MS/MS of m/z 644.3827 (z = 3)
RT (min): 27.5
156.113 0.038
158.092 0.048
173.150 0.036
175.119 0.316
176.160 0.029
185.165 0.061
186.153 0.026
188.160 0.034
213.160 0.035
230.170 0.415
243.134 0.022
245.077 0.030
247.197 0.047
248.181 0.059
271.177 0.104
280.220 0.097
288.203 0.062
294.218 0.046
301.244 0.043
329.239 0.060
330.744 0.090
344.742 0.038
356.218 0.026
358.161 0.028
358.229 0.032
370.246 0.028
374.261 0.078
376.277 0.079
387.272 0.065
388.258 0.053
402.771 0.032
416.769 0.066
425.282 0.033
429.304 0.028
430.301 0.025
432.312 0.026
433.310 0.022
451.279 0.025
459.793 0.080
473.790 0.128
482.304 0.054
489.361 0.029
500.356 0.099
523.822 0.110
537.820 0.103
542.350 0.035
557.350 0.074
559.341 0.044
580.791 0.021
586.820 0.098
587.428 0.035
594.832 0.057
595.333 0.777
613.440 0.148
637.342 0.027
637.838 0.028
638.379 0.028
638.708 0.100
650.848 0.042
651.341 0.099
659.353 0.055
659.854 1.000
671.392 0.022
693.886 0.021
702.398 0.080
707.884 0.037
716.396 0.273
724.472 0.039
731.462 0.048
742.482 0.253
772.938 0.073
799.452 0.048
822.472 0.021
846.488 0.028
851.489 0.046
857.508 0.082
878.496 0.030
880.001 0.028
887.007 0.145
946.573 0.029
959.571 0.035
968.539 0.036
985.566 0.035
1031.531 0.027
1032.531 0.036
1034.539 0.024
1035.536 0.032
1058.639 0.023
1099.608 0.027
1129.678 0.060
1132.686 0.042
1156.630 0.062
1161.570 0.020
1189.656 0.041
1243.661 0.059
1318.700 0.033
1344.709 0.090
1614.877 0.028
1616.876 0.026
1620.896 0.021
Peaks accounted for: y1-NH3 at 158.092, y1 at 175.119, int LV-CO at 185.165, int LV at 213.160, intact tag at 230.170, int EI at 243.134, int DE at 245.077, y2-NH3 at 271.177, y2 at 288.203, b1 2+ at 294.218, b2 2+ at 344.742, int EIL at 356.218, int DEI at 358.161, y3-NH3 at 370.246, y3 at 387.272, b3 2+ at 388.258, b4 2+ at 416.769, b5 2+ at 473.790, y4 at 500.356, b6 2+ at 537.820, b7-NH3 2+ at 586.820, b1 at 587.428, b7 2+ at 595.333, y5 at 613.440, p-H2O 3+ at 638.379, p-NH3 3+ at 638.708, b8-H2O 2+ at 650.848, b8-NH3 2+ at 651.341, b8 2+ at 659.854, b9-NH3 2+ at 707.884, b9 2+ at 716.396, y6-H2O at 724.472, y6 at 742.482, b10 2+ at 772.938, b11 2+ at 822.472, y7 at 857.508, b5 at 946.573, y8-NH3 at 968.539, y8 at 985.566, y9 at 1099.608, y10 at 1156.630, b7 at 1189.656, y11 at 1243.661, b8 at 1318.700, y12 at 1344.709
Peptide candidates:
1. (+229.16)-K(+229.16)TSGNQDEILVIR, probability 99%
Modifications: a TMT 6/10/11-plex tag on the N-terminus and a TMT 6/10/11-plex tag on K1; Elemental formula: C78[13C]8H149N21[15N]2O26; Calculated mass: 1930.1253 Da; Mass error: +0.5 ppm; Backbone bonds with an ion: 12 of 12; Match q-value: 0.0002; Protein match: Dynamin-1 (Dnm1, P21575); Species: Rattus norvegicus; Order taken from the database: none

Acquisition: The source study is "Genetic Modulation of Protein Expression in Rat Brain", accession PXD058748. The sample analysed here came from Rattus norvegicus. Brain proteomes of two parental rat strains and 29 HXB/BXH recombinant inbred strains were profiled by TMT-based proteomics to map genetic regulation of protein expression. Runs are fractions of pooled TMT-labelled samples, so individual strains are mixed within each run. Recorded for this sample: material: whole brain. Proteolysis was carried out with trypsin. Spectra were acquired by HCD fragmentation; the instrument was Orbitrap Fusion.